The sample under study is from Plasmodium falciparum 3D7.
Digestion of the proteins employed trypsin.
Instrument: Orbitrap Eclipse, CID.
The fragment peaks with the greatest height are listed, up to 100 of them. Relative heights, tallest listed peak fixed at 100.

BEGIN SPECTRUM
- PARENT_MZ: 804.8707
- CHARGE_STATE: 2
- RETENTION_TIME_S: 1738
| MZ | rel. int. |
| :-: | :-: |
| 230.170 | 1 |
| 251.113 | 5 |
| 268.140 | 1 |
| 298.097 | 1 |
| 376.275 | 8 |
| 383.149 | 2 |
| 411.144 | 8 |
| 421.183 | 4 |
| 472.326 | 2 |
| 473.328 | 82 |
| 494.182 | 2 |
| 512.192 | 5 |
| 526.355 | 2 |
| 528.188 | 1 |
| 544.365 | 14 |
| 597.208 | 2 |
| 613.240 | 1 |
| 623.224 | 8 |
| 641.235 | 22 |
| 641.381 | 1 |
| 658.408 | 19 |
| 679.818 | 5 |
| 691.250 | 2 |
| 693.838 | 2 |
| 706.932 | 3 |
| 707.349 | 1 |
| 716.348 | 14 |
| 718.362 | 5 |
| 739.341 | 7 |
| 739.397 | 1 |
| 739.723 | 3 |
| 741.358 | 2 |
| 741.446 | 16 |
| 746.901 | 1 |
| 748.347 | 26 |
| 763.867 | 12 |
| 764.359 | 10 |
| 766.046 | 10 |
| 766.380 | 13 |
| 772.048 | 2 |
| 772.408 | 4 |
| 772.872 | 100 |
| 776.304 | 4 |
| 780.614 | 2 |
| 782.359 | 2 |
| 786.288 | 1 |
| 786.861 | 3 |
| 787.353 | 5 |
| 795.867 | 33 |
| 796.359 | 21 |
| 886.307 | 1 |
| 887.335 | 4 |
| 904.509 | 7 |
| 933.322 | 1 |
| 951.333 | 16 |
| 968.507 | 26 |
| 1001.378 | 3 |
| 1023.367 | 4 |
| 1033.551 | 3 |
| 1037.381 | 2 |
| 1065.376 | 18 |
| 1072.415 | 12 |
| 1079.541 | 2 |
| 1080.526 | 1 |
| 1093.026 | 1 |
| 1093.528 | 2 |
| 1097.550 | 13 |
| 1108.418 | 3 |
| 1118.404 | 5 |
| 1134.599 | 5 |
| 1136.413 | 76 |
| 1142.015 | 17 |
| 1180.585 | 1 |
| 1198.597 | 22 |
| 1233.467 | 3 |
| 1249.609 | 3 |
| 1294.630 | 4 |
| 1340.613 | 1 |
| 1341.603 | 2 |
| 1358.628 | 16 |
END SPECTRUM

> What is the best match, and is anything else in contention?
1. (+42.01)-AHC(+57.02)TEYM(+15.99)NAPK(+229.16) - 99%

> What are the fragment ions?
ion	m/z
precursor-CH4SO^2+	772.872
y2	473.328
b9	1136.413
precursor-H2O^2+	795.867
y10^2+	748.347
y6	968.507
b5	641.235
y8	1198.597
precursor-NH3^2+	796.359
y4	658.408
b8	1065.376
y9	1358.628
y5-CH4SO	741.446
b7	951.333
y3	544.365
y10-CH4SO^2+	716.348
y7	1097.550
b9-CH4SO	1072.415
b5-H2O	623.224
b3	411.144
y1	376.275
y10-H2O^2+	739.341
y6-CH4SO	904.509
b4	512.192
y9^2+	679.818
b9-H2O	1118.404
y8-CH4SO	1134.599
b2	251.113
y9-CH4SO	1294.630
b7-CH4SO	887.335
b10	1233.467
y7-CH4SO	1033.551
b8-CH4SO	1001.378
a9	1108.418
a3	383.149
y9-NH3	1341.603
b4-H2O	494.182
a8	1037.381
y3-H2O	526.355
y7-H2O	1079.541
b6-H2O	786.288
y4-NH3	641.381
b7-H2O	933.322
a5	613.240
y8-H2O	1180.585
y7-NH3	1080.526
HC(+57.02)TE internal	528.188
y9-H2O	1340.613
HC(+57.02) internal	298.097
tag ion	230.170